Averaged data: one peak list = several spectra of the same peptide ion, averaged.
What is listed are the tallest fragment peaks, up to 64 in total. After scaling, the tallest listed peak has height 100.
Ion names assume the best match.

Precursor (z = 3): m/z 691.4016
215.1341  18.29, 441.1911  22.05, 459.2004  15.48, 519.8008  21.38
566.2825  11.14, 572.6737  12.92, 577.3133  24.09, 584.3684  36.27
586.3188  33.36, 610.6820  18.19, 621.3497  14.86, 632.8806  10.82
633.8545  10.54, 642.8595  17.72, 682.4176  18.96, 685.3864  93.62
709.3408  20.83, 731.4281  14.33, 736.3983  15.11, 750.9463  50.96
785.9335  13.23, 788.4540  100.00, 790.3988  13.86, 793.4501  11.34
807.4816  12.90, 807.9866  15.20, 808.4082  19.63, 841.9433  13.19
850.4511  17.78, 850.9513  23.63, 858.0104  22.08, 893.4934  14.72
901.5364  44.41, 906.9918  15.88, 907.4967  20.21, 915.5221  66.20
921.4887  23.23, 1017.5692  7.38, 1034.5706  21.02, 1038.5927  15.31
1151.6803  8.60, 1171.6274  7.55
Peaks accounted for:
584.3684: y5
731.4281: y6
788.4540: y7
901.5364: y8
1038.5927: y9
519.8008: y9^2
1151.6803: y10
632.8806: y11^2
682.4176: y12^2
750.9463: y13^2
807.4816: y14^2
858.0104: y15^2
915.5221: y16^2
610.6820: y16^3
459.2004: b4
709.3408: b6
808.4082: b7
921.4887: b8
1034.5706: b9
1171.6274: b10
586.3188: b10^2
642.8595: b11^2
850.4511: b15^2
906.9918: b16^2
441.1911: b4-H2O
790.3988: b7-H2O
577.3133: b10-H2O^2
633.8545: b11-H2O^2
841.9433: b15-NH3^2
215.1341: a2
893.4934: a8
685.3864: precursor-H2O^3
807.9866: y14^2 13C
850.9513: b15^2 13C
907.4967: b16^2 13C
Ranked matches:
  EIDTIHVIIHIGFPNLLK (very high)
Calculated mass: 2071.1830 Da
Bonds covered: 14 of 17
Protein: Small ribosomal subunit protein uS3c (rps3, P06586)
Order not shown by the fragments: E1-I2, P14-N15, L17-K18

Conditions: In terms of species, the sample is from Zea mays. Fragmentation by CID.